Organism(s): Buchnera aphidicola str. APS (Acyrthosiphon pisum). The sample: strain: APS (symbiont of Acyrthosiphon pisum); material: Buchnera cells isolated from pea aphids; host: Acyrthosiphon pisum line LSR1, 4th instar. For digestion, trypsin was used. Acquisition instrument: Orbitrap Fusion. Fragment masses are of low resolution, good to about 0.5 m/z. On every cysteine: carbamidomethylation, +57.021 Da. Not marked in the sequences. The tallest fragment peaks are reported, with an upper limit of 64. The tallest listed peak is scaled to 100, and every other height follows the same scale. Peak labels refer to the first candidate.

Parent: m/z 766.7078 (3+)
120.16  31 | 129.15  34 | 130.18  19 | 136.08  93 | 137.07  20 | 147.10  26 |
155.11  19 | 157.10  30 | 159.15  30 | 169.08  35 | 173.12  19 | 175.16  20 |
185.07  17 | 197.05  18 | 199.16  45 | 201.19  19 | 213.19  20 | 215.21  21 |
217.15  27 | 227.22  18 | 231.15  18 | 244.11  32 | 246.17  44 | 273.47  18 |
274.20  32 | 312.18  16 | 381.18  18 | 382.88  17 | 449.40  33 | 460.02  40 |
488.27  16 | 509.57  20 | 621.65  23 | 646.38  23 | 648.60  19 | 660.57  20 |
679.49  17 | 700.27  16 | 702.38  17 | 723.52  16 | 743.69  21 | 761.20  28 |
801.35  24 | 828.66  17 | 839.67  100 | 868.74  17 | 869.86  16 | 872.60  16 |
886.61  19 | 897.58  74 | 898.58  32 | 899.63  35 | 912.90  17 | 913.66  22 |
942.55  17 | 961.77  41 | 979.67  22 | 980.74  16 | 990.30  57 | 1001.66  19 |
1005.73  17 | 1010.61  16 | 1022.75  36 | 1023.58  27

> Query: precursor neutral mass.
2297.102 Da; that is (m/z − 1.00728) times 3.

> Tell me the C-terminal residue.
Lysine, written K.

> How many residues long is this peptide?
20 amino acid residues.

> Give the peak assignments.
- 147.10: y1 +K
- 381.18: y3 +FS
- 646.38: y5 +KH
- 839.67: y14^2+
- 912.90: y15^2+ +F
- 961.77: y16^2+ +P
- 990.30: y17^2+ +G
- 660.57: y17^3+
- 157.10: b2 +VG
- 217.15: y2-NH3
- 700.27: b7-H2O
- 801.35: b8-H2O
- 129.15: a2 or y1-H2O
- 120.16: Imm-F
- 136.08: Imm-Y

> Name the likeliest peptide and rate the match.
VGYGPFPTELFDDVDKHFSK
Reliability: 0.99